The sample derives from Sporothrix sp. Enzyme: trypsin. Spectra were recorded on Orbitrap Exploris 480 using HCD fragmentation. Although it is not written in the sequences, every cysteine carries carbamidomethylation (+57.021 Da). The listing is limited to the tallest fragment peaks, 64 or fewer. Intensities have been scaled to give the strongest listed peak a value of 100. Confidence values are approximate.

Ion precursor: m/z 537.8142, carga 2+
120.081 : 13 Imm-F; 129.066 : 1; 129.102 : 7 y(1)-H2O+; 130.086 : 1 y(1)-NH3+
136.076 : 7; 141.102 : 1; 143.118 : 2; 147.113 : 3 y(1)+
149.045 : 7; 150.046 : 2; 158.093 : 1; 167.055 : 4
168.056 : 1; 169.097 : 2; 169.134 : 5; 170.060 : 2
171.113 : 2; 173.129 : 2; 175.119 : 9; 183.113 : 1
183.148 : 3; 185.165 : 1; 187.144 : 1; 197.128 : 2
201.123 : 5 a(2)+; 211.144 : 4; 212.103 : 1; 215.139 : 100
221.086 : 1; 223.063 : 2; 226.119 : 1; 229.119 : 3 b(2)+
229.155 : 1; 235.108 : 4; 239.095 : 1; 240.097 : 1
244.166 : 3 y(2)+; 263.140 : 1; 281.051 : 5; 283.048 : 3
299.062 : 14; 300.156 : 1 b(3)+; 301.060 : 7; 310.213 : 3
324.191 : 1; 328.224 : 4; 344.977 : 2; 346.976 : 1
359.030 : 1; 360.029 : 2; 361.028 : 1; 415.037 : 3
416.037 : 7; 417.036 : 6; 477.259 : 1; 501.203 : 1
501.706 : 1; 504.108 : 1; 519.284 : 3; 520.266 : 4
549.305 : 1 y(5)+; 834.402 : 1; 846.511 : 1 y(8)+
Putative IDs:
1. VEALLASFPK, 90%
Mods: none
Bond coverage: 5 of 9
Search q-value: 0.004
Observed mass: 1073.614 Da
Residues the ladder does not order: V1-E2, A6-F8